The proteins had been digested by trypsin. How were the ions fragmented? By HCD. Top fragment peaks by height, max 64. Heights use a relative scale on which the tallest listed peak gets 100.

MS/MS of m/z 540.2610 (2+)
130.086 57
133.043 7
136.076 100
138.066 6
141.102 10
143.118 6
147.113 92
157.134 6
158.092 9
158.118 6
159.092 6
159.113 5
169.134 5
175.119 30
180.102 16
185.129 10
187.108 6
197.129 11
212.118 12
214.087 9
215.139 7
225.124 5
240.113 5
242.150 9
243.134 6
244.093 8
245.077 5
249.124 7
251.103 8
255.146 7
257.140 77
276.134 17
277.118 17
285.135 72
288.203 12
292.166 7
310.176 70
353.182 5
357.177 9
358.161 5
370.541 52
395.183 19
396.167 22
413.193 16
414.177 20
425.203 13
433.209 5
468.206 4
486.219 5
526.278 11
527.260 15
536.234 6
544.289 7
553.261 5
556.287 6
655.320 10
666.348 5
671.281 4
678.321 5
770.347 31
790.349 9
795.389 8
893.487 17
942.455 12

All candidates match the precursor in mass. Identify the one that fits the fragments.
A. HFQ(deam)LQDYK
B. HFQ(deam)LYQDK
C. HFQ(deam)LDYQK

Answer: A, HFQ(deam)LQDYK. Count of matched b and y ions: 12 for A, 8 for B and 8 for C.

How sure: 95%
Ion assignments: 130.086 is y1-NH3, 136.076 is Y immonium, 147.113 is y1, 215.139 is int. Q(deam)L-CO, 242.150 is int. LQ, 243.134 is int. Q(deam)L, 244.093 is int. QD, 249.124 is int. FQ(deam)-CO, 257.140 is a2, 277.118 is int. FQ(deam), 285.135 is b2, 292.166 is y2-H2O, 310.176 is y2, 357.177 is int. LQD, 396.167 is b3-H2O, 414.177 is b3, 425.203 is y3, 486.219 is int. Q(deam)LQD, 527.260 is b4, 536.234 is y4-NH3, 553.261 is y4, 655.320 is b5, 666.348 is y5, 770.347 is b6, 795.389 is y6, 942.455 is y7